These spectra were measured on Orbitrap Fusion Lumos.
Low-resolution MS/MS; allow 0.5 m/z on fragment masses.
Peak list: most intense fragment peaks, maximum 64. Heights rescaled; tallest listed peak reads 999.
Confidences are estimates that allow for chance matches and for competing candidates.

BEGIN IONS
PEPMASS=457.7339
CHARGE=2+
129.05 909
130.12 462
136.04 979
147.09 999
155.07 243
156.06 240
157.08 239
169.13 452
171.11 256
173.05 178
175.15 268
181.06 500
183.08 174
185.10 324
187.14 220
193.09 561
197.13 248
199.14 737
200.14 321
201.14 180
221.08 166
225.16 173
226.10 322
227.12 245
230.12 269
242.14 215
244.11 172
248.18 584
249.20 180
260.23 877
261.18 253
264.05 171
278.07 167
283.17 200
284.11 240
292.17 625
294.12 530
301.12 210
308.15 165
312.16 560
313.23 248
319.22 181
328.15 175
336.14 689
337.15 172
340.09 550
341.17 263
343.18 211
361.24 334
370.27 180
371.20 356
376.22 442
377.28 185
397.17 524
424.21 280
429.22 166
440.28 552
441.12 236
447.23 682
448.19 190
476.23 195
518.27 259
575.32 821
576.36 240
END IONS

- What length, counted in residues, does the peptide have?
  It has 10 residues.

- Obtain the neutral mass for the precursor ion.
  The calculation (m/z − 1.00728) × 2 returns 913.453 Da.

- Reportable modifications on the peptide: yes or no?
  Yes, the following: cyclisation to pyroglutamate on the N-terminus.

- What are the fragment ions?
  147.09: y1 +K; 248.18: y2 +T; 319.22: y3 +A; 376.22: y4 +G; 447.23: y5 +A; 518.27: y6 +A; 575.32: y7 +G; 340.09: b3 +[Gln->pyro-Glu]-QDL; 397.17: b4 +G; 129.05: y1-H2O; 230.12: y2-H2O; 429.22: y5-H2O; 199.14: a2; 312.16: a3; 448.19: y5 M+1; 576.36: y7 M+1

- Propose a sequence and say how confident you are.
  [Gln->pyro-Glu]-QDLGAAGATK
Certainty: 99%